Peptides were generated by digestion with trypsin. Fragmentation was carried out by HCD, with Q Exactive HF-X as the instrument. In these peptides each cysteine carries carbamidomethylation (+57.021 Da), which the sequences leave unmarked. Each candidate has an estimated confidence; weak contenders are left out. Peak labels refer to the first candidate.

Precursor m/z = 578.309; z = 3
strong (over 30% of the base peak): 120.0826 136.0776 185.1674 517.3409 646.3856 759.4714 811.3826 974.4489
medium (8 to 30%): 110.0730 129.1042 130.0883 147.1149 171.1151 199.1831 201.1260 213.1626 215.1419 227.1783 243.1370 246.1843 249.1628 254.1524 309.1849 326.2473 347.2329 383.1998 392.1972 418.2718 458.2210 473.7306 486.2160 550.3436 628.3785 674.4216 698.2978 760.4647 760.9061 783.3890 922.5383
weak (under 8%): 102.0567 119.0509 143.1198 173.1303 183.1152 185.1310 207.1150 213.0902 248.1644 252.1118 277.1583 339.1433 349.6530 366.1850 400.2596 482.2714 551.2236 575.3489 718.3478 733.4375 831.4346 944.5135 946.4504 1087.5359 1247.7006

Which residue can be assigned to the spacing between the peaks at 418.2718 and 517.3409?
Taking the difference yields 99.0691, in agreement with valine (V), residue mass 99.0684.

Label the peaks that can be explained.
- Imm-Y, 136.0776
- Imm-F, 120.0826
- y6+, 646.3856
- b7+, 811.3826
- y7+, 759.4714
- y5+, 517.3409
- b8+, 974.4489
- b6+, 698.2978
- y4+, 418.2718
- y1+, 147.1149
- y1-H2O+, 129.1042
- Imm-H, 110.0730
- y3+, 347.2329
- internal IY-CO, 249.1628
- a7+, 783.3890
- b4+, 486.2160
- y2+, 246.1843
- internal VA, 171.1151
- internal LE, 243.1370
- internal LE-CO, 215.1419
- a4+, 458.2210
- y4-NH3++, 201.1260
- y8+, 922.5383
- y1-NH3+, 130.0883
- y6-H2O+, 628.3785
- Imm-E, 102.0567
- a8+, 946.4504
- b6++, 349.6530
- internal VA-CO, 143.1198
- internal IY, 277.1583
- a2+, 207.1150
- b9+, 1087.5359
- y11+, 1247.7006
- internal SNH, 339.1433
- y4-H2O+, 400.2596
- internal PD, 213.0902
- internal NH, 252.1118

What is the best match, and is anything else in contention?
  FSNHPDIYLEVATVK (confidence 99%)

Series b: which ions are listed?
b4, b6, b7, b8 and b9.

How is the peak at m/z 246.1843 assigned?
m/z 246.1843 is identified as y2+, representing the last 2 residues (VK), charge 1+.

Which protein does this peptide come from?
DNA-directed DNA polymerase (dnaX, A0AAW9KB33, Carnobacterium maltaromaticum), residues 342 to 356.

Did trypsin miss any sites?
Zero missed sites.